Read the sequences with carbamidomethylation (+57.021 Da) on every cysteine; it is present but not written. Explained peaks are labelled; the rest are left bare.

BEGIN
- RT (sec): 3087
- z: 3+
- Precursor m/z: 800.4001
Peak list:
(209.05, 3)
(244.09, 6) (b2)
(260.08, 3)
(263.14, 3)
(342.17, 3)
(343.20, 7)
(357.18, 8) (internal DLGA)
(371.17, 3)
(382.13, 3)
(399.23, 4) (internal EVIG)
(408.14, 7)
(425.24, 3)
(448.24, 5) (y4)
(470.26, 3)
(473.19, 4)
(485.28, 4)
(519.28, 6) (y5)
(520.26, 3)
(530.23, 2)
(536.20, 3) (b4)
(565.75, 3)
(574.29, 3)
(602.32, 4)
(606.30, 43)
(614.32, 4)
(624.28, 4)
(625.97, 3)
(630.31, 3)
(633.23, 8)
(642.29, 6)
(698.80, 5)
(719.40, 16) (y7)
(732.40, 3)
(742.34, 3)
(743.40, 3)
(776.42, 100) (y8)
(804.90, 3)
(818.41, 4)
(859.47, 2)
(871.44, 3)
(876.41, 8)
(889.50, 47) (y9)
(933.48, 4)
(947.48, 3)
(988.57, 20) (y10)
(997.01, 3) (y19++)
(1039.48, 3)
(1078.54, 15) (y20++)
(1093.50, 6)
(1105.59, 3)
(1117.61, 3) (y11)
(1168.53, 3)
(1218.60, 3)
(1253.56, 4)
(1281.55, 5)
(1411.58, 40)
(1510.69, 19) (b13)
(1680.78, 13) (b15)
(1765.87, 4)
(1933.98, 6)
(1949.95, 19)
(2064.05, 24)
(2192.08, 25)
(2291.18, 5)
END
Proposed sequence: DQYEDFKDLGAEVIGISADSVK - fairly high
Molecular formula: C105H163N25O39 | Calculated monoisotopic mass: 2398.1540 Da | Error: +10.2 ppm | Share of listed intensity explained: 46% | Cleavages seen: 10 of 21 | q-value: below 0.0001 | Protein's organism: Flavobacterium johnsoniae | Precursor neutral mass: 2398.178 Da

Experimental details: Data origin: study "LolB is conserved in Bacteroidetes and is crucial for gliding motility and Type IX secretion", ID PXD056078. Biological source: Flavobacterium johnsoniae. Enzymatic digestion was performed using trypsin. The instrument in this experiment was timsTOF Pro.